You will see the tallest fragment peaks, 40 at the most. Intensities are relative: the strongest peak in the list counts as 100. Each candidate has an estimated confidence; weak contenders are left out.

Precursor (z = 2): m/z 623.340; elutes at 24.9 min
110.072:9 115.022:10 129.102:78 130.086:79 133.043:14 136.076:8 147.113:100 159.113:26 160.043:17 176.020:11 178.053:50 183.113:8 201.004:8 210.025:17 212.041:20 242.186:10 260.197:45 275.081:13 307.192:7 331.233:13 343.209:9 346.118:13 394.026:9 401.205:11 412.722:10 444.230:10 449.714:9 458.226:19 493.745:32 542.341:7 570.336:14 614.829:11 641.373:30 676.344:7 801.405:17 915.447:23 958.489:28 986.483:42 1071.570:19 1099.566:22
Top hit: SVRNIAC[Carbamidomethyl]NALK
Probability correct: 0.99
Modifications: carbamidomethylation on C7 | Elemental formula: C51H92N18O16S | Intensity explained: 78% | Bonds covered: 7 of 10 | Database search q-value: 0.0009 | Species: Macrostomum lignano | Measured neutral mass: 1244.665 Da | Residues the ladder does not order: S1-R3, N4-I5
Interpreted peaks: 129.10 y1-H2O; 130.09 y1-NH3; 133.04 Imm-C(cam); 147.11 y1; 159.11 a2; 242.19 y2-H2O; 260.20 y2; 275.08 int(C[Carbamidomethyl]N); 331.23 y3; 343.21 b3; 346.12 int(AC[Carbamidomethyl]N); 401.21 b7++; 449.71 b8-NH3++; 458.23 b8++; 493.75 b9++; 542.34 a5; 570.34 b5; 614.83 parent-NH3++; 641.37 b6; 676.34 y6; 801.41 b7; 915.45 b8; 958.49 a9; 986.48 b9; 1071.57 a10; 1099.57 b10

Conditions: The sample was prepared from Macrostomum lignano. Sample details: strain: DV1; material: adhesive footprints. The digestion used trypsin. Fragment spectra were generated by HCD and measured on Q Exactive.